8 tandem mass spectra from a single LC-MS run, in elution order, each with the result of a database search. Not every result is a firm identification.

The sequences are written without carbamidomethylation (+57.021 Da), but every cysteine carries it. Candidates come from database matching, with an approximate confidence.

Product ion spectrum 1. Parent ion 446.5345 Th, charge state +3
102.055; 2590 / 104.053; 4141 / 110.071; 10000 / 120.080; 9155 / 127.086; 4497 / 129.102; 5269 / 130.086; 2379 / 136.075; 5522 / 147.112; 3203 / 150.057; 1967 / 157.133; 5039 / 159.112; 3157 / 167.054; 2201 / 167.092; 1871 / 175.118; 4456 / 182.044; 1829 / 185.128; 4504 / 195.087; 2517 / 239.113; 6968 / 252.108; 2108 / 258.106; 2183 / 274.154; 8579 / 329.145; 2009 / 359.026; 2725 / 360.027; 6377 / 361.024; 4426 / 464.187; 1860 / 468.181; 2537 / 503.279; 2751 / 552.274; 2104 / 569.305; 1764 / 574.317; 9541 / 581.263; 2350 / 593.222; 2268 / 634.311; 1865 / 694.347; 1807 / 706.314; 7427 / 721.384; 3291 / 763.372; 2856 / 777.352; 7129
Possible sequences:
#1 THNDIIHNENM: 85%
Bond coverage: 5 of 10
Protein match: Ezrin (EZR, P15311)
Stretches of unproven order: T1-H2, N3-D4, H7-N10
Peaks accounted for:
- imm E, 102.06
- imm M, 104.05
- imm H, 110.07
- y1, 150.06
- b2, 239.11
- b4, 468.18
- b5, 581.26
- b6, 694.35

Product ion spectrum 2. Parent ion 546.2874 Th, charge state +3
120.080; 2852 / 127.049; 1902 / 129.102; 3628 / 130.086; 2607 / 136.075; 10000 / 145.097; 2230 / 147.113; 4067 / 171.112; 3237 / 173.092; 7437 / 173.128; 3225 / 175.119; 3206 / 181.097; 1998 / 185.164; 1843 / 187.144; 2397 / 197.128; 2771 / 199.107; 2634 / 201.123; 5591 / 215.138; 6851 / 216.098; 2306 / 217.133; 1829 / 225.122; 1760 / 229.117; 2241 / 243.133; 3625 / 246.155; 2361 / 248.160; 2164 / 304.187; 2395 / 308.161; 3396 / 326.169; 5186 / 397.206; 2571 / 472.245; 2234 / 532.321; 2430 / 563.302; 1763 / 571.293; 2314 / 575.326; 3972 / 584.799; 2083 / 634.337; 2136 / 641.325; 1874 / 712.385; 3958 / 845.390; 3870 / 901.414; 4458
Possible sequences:
#1 GNPTVEVDLHTAK[+43.0058]GR: 40%
Peaks accounted for:
- y1, 175.12
- y5, 575.33
- y10^2, 584.80
- y11^2, 634.34
- y6, 712.39

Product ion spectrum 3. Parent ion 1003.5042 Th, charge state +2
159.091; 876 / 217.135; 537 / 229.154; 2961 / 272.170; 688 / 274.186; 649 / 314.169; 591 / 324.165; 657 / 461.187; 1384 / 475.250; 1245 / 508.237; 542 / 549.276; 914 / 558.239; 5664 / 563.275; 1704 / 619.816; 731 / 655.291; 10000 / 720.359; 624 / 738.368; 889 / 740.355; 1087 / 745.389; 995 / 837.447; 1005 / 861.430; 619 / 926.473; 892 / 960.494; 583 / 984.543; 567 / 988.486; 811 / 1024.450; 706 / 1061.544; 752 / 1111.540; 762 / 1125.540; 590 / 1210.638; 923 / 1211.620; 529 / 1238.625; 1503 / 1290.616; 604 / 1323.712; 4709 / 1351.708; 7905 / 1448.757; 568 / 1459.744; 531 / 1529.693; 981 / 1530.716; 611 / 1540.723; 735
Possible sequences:
#1 SGNTFRPEVHLLPPPSEE: 90%
Bond coverage: 6 of 17
Stretches of unproven order: S1-V9, P15-E18
Peaks accounted for:
- y4, 461.19
- internal PPPSE, 508.24
- y5, 558.24
- b10^2, 563.28
- b11^2, 619.82
- y6, 655.29
- a9, 960.49
- b9, 988.49
- b10, 1125.54
- b11, 1238.63
- a12, 1323.71
- b12, 1351.71
- b13, 1448.76

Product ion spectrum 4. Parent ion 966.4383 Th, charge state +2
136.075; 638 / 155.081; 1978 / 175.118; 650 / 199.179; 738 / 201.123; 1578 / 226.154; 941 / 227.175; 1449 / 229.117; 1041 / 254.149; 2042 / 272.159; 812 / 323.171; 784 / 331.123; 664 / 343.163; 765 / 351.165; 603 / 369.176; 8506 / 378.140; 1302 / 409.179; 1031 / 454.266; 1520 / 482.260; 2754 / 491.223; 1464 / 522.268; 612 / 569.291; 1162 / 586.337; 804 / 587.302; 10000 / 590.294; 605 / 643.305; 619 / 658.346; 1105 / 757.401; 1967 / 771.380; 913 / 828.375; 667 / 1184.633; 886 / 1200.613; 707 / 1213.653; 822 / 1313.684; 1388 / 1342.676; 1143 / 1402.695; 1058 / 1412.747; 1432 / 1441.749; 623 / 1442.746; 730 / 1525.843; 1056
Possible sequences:
#1 GQTGGDVNVEMDAAPGVDLS: 60%
Peaks accounted for:
- y2-H2O, 201.12
- internal PGV, 254.15
- internal TGGD, 331.12
- internal NVE, 343.16
- internal PGVD, 369.18
- internal PGVDL, 482.26
- y6-H2O, 569.29
- y6, 587.30
- y7, 658.35
- b9, 828.38

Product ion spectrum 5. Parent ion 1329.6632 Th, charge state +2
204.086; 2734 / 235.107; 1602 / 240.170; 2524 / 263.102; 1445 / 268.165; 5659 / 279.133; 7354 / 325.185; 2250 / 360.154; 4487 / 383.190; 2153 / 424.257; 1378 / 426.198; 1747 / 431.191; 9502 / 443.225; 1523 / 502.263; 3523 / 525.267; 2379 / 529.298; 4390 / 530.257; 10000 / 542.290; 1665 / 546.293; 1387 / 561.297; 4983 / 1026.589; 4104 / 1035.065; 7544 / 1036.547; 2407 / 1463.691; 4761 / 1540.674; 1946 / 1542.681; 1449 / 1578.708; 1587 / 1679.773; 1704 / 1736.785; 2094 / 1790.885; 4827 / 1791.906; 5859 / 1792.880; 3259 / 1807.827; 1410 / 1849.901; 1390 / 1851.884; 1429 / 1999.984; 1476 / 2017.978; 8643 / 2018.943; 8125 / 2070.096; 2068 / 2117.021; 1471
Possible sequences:
#1 VDK[+43.0058]GVVPLAGTDGETTTQGLDGLSER: 25%
#2 [+43.0058]-VDKGVVPLAGTDGETTTQGLDGLSER: 10%
The peaks do not settle the modification site.
Peaks accounted for, taking the likeliest candidate:
- b4-NH3, 426.20
- b4, 443.23
- b5-NH3, 525.27
- b5, 542.29
- y5, 561.30
- y14, 1463.69
- y15, 1578.71
- y16, 1679.77
- y17, 1736.79
- y18, 1807.83
- b19-H2O, 1851.88
- y20, 2017.98
- y21, 2117.02

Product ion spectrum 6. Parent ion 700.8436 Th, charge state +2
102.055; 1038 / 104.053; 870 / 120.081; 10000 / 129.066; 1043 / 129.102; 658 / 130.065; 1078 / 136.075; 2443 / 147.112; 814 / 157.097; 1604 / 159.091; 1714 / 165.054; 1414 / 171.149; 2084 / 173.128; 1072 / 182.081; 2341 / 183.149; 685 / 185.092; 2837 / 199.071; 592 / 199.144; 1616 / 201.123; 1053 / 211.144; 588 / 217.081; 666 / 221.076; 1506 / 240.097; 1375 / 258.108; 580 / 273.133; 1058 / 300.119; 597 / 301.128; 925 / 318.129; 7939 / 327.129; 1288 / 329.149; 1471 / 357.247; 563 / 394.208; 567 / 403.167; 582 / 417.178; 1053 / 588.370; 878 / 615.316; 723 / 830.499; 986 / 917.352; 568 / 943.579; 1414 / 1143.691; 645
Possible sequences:
#1 VVIGMDVAASEFY: 80%
Peaks accounted for:
- imm E, 102.06
- imm M, 104.05
- imm F, 120.08
- imm Y, 136.08
- a2, 171.15
- y1, 182.08
- b2, 199.14
- y2, 329.15
- internal GMDV, 403.17
- internal IGMD, 417.18
- b6, 615.32

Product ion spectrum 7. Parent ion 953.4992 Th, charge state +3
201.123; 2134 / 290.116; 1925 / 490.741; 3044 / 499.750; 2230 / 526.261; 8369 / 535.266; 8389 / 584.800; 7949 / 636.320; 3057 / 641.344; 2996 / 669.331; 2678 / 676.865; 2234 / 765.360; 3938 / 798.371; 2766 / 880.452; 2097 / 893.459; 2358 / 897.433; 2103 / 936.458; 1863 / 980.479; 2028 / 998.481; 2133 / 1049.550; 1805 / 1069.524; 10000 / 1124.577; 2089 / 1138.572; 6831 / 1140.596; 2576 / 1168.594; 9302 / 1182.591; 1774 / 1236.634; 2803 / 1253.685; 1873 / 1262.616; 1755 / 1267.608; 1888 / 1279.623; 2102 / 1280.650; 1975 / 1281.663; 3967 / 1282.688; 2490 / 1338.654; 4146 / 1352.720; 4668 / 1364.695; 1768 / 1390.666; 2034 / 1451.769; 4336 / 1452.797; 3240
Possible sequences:
#1 SVRPNDEVTAVLAVQTELK[+43.0058]ECMVVK: 90%
Bond coverage: 14 of 24
Protein match: Prolactin-inducible protein (PIP, P12273)
Stretches of unproven order: S1-D6, T16-E17, C21-K25
Peaks accounted for:
- internal VT, 201.12
- b9-H2O^2, 490.74
- b9^2, 499.75
- b10-H2O^2, 526.26
- b10^2, 535.27
- b11^2, 584.80
- y5, 636.32
- b12^2, 641.34
- b6, 669.33
- b13^2, 676.87
- y6, 765.36
- b7, 798.37
- b8, 897.43
- y7, 936.46
- b9-H2O, 980.48
- b9, 998.48
- y8, 1049.55
- b10, 1069.52
- a11, 1140.60
- b11, 1168.59
- a12, 1253.69
- y10-NH3, 1262.62
- y10, 1279.62
- b12, 1281.66
- b13, 1352.72
- y11-NH3, 1390.67
- b14, 1451.77

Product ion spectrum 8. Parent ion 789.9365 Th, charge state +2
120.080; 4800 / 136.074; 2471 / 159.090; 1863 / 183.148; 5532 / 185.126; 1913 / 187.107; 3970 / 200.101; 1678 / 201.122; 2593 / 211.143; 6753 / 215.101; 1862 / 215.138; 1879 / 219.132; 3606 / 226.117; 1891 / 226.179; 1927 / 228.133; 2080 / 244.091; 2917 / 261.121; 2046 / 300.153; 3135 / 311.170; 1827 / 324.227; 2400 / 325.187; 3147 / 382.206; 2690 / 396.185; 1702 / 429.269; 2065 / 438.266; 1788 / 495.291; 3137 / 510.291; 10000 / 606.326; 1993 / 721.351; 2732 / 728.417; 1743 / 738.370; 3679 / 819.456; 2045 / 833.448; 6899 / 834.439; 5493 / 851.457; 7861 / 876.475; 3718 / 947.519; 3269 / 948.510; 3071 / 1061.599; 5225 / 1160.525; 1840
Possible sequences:
#1 EGGLGPLNIPLLADVT: 90%
Bond coverage: 6 of 15
Protein match: Peroxiredoxin-2 (PRDX2, P32119)
Stretches of unproven order: E1-G3, L4-N8, L12-D14, V15-T16
Peaks accounted for:
- y2-H2O, 201.12
- y2, 219.13
- internal GGL, 228.13
- b3, 244.09
- internal LAD, 300.15
- internal IPL, 324.23
- internal PLN, 325.19
- internal GPLN, 382.21
- b5-H2O, 396.19
- internal PLNI, 438.27
- internal PLLAD, 510.29
- b7-H2O, 606.33
- b8-NH3, 721.35
- y7, 728.42
- b8, 738.37
- b9-H2O, 833.45
- b9-NH3, 834.44
- b9, 851.46
- b10, 948.51
- b11, 1061.60

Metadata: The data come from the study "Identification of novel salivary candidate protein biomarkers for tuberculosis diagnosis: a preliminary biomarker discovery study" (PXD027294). Derived from Homo sapiens. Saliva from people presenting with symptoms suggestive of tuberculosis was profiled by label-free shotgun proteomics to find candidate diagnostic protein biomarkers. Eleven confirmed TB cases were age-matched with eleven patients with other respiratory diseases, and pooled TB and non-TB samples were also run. Salivary proteins methanol/chloroform precipitated, FASP trypsin digestion, C18 desalting; nanoLC C18 (60 min 6-40% acetonitrile gradient) on Q Exactive Orbitrap, top-10 data-dependent acquisition, positive mode. Experimental condition: material: saliva. The protein sample was treated with trypsin for digestion. Instrument and fragmentation method: Q Exactive, HCD.